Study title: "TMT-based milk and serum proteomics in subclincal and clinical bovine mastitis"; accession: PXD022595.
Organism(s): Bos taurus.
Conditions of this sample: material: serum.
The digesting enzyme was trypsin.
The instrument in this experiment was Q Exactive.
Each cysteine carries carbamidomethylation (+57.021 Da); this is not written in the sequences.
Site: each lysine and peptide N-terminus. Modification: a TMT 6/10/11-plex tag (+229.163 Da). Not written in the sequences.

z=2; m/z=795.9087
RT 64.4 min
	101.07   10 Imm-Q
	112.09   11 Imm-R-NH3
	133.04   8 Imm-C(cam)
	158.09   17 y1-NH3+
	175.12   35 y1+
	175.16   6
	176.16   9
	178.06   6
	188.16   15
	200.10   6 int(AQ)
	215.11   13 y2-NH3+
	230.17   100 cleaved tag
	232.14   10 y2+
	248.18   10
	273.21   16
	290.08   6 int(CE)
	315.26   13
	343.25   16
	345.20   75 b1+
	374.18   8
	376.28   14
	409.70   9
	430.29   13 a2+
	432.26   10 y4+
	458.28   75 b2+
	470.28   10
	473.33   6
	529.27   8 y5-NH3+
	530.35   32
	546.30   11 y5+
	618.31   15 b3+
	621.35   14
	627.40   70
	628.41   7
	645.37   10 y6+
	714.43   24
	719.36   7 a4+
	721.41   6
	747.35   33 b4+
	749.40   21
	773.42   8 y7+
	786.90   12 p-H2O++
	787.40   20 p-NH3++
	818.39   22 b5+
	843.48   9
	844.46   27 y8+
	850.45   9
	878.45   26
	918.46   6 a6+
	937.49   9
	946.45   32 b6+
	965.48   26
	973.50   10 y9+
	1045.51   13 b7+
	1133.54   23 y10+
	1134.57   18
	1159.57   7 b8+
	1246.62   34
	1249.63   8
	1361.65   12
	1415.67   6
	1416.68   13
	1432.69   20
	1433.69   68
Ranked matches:
1. DICEAQVNSLGR | 99%
Formula: C62[13C]4H112N19[15N]O23S | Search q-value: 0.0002 | Measured neutral mass: 1589.803 Da
Probable co-eluting peptide: LDYQESPPGK, charge 2, m/z 796.44; its peaks: 376.28 y1+, 530.35 y3+, 621.35 b3+, 627.40 y4+, 714.43 y5+, 749.40 b4+, 843.48 y6+, 878.45 b5+, 965.48 b6+, 1249.63 y9+